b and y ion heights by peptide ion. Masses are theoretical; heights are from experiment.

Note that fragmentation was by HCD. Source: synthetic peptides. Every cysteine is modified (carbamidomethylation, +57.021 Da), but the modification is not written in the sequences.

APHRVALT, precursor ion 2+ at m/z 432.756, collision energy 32
120.07,0.390 y1 / 169.10,0.240 b2 / 231.63,0.060 b4^2+ / 233.15,0.110 y2 / 281.17,0.520 b5^2+ /
316.68,0.450 b6^2+ / 348.71,0.450 y6^2+ / 373.23,0.090 b7^2+ / 397.24,0.590 y7^2+ / 462.26,0.130 b4 /
559.36,0.330 y5 / 561.33,0.310 b5 / 632.36,0.440 b6 / 696.42,1.000 y6 / 745.45,0.140 b7 /
793.47,0.210 y7

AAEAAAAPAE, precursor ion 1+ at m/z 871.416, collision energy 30
219.10,0.110 y2 / 272.12,0.300 b3 / 343.16,0.380 b4 / 387.19,1.000 y4 / 414.20,0.520 b5 /
458.22,0.620 y5 / 485.24,0.280 b6

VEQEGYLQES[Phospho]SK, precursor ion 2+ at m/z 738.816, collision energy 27
147.11,0.080 y1 / 229.12,0.730 b2 / 234.14,0.100 y2 / 357.18,0.550 b3 / 401.14,0.190 y3 /
486.22,0.210 b4 / 530.19,0.170 y4 / 543.24,0.190 b5 / 624.76,0.320 y10^2+ / 658.24,0.150 y5 /
689.28,0.120 y11^2+ / 706.30,0.140 b6 / 771.33,0.600 y6 / 819.39,0.090 b7 / 934.39,0.290 y7 /
947.45,0.060 b8 / 991.41,1.000 y8 / 1120.46,0.470 y9 / 1248.51,0.070 y10 / 1377.56,0.040 y11